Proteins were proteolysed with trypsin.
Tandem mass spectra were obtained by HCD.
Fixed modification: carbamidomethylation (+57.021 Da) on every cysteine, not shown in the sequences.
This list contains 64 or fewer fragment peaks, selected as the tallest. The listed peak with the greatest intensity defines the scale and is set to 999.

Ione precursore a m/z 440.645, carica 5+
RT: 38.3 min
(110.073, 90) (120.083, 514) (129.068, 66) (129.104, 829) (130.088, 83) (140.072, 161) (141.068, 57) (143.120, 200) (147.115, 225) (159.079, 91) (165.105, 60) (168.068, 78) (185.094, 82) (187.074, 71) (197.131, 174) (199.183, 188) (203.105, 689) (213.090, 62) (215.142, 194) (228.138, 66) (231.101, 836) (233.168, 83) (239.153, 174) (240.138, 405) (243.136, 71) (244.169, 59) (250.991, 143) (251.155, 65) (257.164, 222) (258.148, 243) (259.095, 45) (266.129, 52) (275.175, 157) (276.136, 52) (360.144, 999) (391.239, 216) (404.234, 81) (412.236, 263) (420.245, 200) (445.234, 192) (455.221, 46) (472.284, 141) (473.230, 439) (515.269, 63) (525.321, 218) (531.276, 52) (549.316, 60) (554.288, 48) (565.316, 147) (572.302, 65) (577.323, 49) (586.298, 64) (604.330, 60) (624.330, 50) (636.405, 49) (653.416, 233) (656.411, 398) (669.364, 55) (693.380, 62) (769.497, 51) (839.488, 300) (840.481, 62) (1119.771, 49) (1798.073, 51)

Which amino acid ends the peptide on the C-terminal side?
Lysine (K).

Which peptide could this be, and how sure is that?
TEEIVQKFQSGIGEKLHQK
Probability correct: 99%

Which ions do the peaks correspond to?
m/z 110.07: immonium H
m/z 120.08: immonium F
m/z 129.10: y1-H2O
m/z 130.09: y1-NH3
m/z 147.12: y1
m/z 159.08: GE-CO internal
m/z 187.07: GE internal
m/z 203.11: a2
m/z 213.09: b2-H2O
m/z 215.14: EI-CO internal
m/z 228.14: VQ internal
m/z 231.10: b2
m/z 243.14: EI internal
m/z 251.16: LH internal
m/z 257.16: y2-H2O
m/z 258.15: y2-NH3
m/z 259.10: EE internal
m/z 266.13: HQ internal
m/z 275.18: y2
m/z 276.14: FQ internal
m/z 360.14: b3
m/z 404.23: QKF internal
m/z 412.24: y3
m/z 420.25: y7++
m/z 445.23: a4
m/z 455.22: b4-H2O
m/z 473.23: b4
m/z 525.32: y4
m/z 554.29: b5-H2O
m/z 572.30: b5
m/z 604.33: y11-NH3++
m/z 624.33: b11++
m/z 653.42: y5
m/z 839.49: y7

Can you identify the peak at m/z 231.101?
What appears at m/z 231.101 is b2, namely the first 2 residues (TE), charge 1+.

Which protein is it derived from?
Peroxisomal carnitine O-octanoyltransferase (CROT, Q9UKG9), residues 51 to 69.